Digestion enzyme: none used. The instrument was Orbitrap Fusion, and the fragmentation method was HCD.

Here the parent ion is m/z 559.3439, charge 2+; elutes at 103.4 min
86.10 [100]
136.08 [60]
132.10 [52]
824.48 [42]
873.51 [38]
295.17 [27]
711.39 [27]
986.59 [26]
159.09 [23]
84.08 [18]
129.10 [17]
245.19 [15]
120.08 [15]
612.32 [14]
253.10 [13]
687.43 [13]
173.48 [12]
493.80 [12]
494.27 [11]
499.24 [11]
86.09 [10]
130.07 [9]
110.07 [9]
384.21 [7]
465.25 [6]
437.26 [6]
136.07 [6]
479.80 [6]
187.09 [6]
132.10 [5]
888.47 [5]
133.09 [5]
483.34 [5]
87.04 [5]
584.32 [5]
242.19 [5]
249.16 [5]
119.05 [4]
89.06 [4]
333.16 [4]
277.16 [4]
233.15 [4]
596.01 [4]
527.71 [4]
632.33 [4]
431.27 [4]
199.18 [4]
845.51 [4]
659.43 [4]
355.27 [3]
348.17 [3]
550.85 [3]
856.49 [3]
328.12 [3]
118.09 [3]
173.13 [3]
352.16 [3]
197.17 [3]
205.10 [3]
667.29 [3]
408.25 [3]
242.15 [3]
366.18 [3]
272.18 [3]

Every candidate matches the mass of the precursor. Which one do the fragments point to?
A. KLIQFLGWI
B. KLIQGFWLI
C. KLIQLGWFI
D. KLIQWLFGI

B fits best. Match counts for b and y ions: 6 for A, 11 for B, 7 for C and 6 for D.

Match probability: 99%
Annotation: 84.08 is immonium K-NH3, 86.10 is immonium L/I, 120.08 is immonium F, 132.10 is y1, 159.09 is immonium W, 242.15 is internal-IQ, 242.19 is b2, 245.19 is y2, 333.16 is internal-QGF, 355.27 is b3, 431.27 is y3, 437.26 is b7^2, 483.34 is b4, 493.80 is b8^2, 659.43 is a6, 687.43 is b6, 845.51 is a7, 856.49 is b7-NH3, 873.51 is b7, 986.59 is b8